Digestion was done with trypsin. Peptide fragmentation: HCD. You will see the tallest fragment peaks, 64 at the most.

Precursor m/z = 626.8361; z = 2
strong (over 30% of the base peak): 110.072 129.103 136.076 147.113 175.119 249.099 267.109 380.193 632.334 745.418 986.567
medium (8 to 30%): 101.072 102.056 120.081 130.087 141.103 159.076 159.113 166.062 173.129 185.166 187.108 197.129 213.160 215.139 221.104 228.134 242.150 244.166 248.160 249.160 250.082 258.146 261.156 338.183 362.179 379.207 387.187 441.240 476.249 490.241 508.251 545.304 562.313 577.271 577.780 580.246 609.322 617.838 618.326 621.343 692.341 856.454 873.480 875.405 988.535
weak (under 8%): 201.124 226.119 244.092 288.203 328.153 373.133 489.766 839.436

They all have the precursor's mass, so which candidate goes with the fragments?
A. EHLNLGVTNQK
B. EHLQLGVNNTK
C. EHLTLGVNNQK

B: EHLQLGVNNTK. Matched b and y ions: 6 for A, 12 for B and 6 for C.

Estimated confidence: 99%
What each peak is: 147.113 (y1 +K), 248.160 (y2 +T), 476.249 (y4 +NN), 632.334 (y6 +GV), 745.418 (y7 +L), 873.480 (y8 +Q), 986.567 (y9 +L), 562.313 (y10²⁺ +H), 267.109 (b2 +EH), 380.193 (b3 +L), 508.251 (b4 +Q), 621.343 (b5 +L), 129.103 (y1-H2O), 130.087 (y1-NH3), 856.454 (y8-NH3), 249.099 (b2-H2O), 362.179 (b3-H2O), 490.241 (b4-H2O), 102.056 (a1), 617.838 (prec-H2O²⁺), 618.326 (prec-NH3²⁺), 242.150 (int LQ), 379.207 (int HLQ), 101.072 (imm. Q), 110.072 (imm. H)